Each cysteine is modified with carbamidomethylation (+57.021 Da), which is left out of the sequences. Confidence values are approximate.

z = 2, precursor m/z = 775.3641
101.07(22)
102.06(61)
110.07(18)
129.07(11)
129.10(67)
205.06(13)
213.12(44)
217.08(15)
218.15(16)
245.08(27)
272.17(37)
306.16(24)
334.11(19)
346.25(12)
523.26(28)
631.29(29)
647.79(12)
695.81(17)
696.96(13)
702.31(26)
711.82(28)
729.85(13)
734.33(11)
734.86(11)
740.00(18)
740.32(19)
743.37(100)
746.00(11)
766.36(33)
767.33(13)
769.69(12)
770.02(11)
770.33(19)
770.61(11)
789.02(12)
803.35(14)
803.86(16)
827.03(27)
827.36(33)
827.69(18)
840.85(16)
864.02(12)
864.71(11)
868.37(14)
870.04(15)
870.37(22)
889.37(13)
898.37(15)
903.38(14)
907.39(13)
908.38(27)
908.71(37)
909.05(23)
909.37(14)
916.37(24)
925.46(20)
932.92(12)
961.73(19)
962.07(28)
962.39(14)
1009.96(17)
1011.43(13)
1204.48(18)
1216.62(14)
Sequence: M[+15.9949]GEYKDYTAEKAK
Confidence: high
Chemical formula: C67H104N16O24S
Calculated mass: 1548.7130 Da
Error: +0.4 ppm
Matched intensity: 30%
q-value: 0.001
Neutral mass: 1548.714 Da
Ion assignments: 218.15 [y2]; 346.25 [y3]; 925.46 [y8]; 1216.62 [y10]; 205.06 [b2]; 334.11 [b3]; 1204.48 [b10]; 702.31 [b12++]; 129.10 [y1-H2O]; 1011.43 [b9-CH4SO]; 743.37 [p-CH4SO++]; 766.36 [p-H2O++]; 102.06 [E immonium]

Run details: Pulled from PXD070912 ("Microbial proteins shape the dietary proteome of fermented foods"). Proteins were subjected to digestion with trypsin. Setup: Orbitrap Exploris 480, HCD.